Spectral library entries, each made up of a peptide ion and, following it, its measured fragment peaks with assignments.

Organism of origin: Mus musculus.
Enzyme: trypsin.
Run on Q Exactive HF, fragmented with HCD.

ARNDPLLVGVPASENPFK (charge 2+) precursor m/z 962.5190
peak(106.941, 93)
peak(106.997, 91)
peak(110.072, 57)
peak(120.081, 67) F immonium
peak(129.102, 113) y1-H2O
peak(130.086, 68) y1-NH3
peak(147.113, 157) y1
peak(217.135, 56) internal PF-CO
peak(245.129, 64) internal PF
peak(294.182, 66) y2
peak(301.327, 168)
peak(391.234, 448) y3
peak(457.215, 999) b4
peak(488.252, 59) y4-NH3
peak(499.214, 97) internal PASEN
peak(505.276, 136) y4
peak(667.354, 55) b6
peak(721.352, 58) y6
peak(780.434, 127) b7
peak(813.914, 55)
peak(851.512, 70) a8
peak(872.413, 101) y8-NH3
peak(879.506, 182) b8
peak(881.469, 61)
peak(885.466, 76)
peak(885.713, 61)
peak(889.439, 488) y8
peak(945.483, 58)
peak(953.502, 68) precursor-H2O^2
peak(954.006, 122) precursor-NH3^2
peak(1007.605, 172) a10
peak(1015.539, 56)
peak(1016.561, 60)
peak(1035.596, 545) b10
peak(1045.536, 168) y10
peak(1144.613, 51) y11
peak(1145.591, 59)
peak(1419.747, 136) b14
peak(1467.822, 331) y14
peak(1533.797, 277) b15
Posterior probability: 0.99

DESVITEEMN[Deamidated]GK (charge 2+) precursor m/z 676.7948
peak(101.071, 378)
peak(110.072, 197)
peak(132.081, 249)
peak(147.113, 228) y1
peak(159.112, 190)
peak(187.087, 179)
peak(216.114, 430)
peak(217.082, 512) a2
peak(217.286, 372)
peak(244.111, 581)
peak(245.077, 727) b2
peak(310.176, 155)
peak(314.098, 999) b3-H2O
peak(319.160, 369) y3
peak(332.109, 433) b3
peak(413.166, 500) b4-H2O
peak(450.202, 206) y4
peak(546.771, 326)
peak(579.242, 185) y5
peak(596.303, 290)
peak(611.809, 261)
peak(614.291, 241)
peak(667.340, 270)
peak(708.288, 161) y6
peak(731.317, 176)
peak(768.388, 766)
peak(795.318, 235)
peak(808.349, 165)
peak(809.333, 716) y7
peak(844.403, 183)
peak(867.460, 255)
peak(908.405, 193)
peak(922.419, 799) y8
peak(982.482, 612)
peak(1002.393, 156)
peak(1020.392, 157)
peak(1021.489, 164) y9
peak(1093.508, 213)
peak(1108.517, 225) y10
peak(1110.540, 230)
Posterior probability: 0.90

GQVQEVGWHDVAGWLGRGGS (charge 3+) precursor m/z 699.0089
peak(101.071, 121) Q immonium
peak(110.072, 218) H immonium
peak(120.081, 425)
peak(129.066, 127) internal AG
peak(129.102, 123)
peak(130.086, 86)
peak(136.076, 148)
peak(147.113, 131)
peak(159.091, 113) W immonium
peak(169.061, 310) b2-NH3
peak(186.087, 999) b2
peak(216.279, 223)
peak(228.134, 132) internal QV
peak(240.134, 89)
peak(285.155, 156) b3
peak(357.175, 111) internal VQE
peak(433.215, 232) y5
peak(546.300, 200) y6
peak(595.262, 91)
peak(606.297, 225) y12^2
peak(667.427, 129)
peak(727.852, 143) y14^2
peak(732.375, 115) y7
peak(777.382, 173) y15^2
peak(789.398, 349) y8
peak(832.907, 90) y16-H2O^2
peak(833.401, 120) y16-H2O^2 13C
peak(841.905, 133) y16^2
peak(842.408, 174) y16^2 13C
peak(850.429, 87)
peak(860.436, 364) y9
peak(896.930, 114) y17-H2O^2
peak(897.422, 330) y17-NH3^2
peak(906.433, 107)
peak(955.470, 200) y18^2
peak(959.510, 186) y10
peak(989.540, 98)
peak(1008.980, 204)
peak(1074.529, 230) y11
peak(1211.594, 167) y12
Posterior probability: 0.99

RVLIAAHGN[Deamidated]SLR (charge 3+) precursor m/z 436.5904
peak(101.071, 40)
peak(102.055, 62)
peak(104.053, 49)
peak(110.072, 999) H immonium
peak(116.071, 41)
peak(120.081, 53) b2-NH3^2
peak(126.091, 85)
peak(129.102, 249)
peak(130.087, 140)
peak(136.076, 98)
peak(143.118, 108)
peak(147.076, 48)
peak(147.113, 202)
peak(156.077, 83)
peak(173.128, 126) internal SL-CO
peak(175.119, 133) y1
peak(201.123, 51) internal SL
peak(217.247, 233)
peak(217.274, 106)
peak(301.317, 107)
peak(310.177, 42)
peak(342.674, 389) y6^2
peak(362.190, 50)
peak(369.262, 58) b3
peak(375.235, 278) y3
peak(376.186, 59)
peak(381.242, 85) b7^2
peak(418.703, 83)
peak(418.761, 48)
peak(444.256, 45)
peak(459.252, 48)
peak(482.343, 113) b4
peak(490.265, 96) y4
peak(525.385, 71) a5
peak(547.284, 628) y5
peak(553.385, 250) b5
peak(596.293, 65)
peak(596.423, 256) a6
peak(624.418, 566) b6
peak(684.345, 73) y6
Posterior probability: 0.99